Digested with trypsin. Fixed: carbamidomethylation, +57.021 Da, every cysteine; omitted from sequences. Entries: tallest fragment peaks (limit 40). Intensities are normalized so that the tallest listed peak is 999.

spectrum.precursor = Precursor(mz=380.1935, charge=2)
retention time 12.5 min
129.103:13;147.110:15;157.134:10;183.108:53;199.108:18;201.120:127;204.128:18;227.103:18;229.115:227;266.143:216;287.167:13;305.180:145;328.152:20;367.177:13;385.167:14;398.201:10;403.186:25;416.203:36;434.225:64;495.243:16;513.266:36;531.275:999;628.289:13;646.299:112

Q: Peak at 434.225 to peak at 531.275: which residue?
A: For a gap of 97.050, the match is proline (P), with residue mass 97.053.

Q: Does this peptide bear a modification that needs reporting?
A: No, none.

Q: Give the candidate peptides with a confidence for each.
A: LDPETGK
ID confidence: very strong

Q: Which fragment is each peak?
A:
- y1-H2O, 129.103
- y1, 147.110
- internal PE-CO, 199.108
- a2, 201.120
- y2, 204.128
- internal PE, 227.103
- b2, 229.115
- y5 2+, 266.143
- y3-H2O, 287.167
- y3, 305.180
- internal PET, 328.152
- internal PETG, 385.167
- y4-H2O, 416.203
- y4, 434.225
- y5-H2O, 513.266
- y5, 531.275
- y6-H2O, 628.289
- y6, 646.299

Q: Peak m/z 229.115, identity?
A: That peak, m/z 229.115, is b2: the first 2 residues (LD), charge 1+.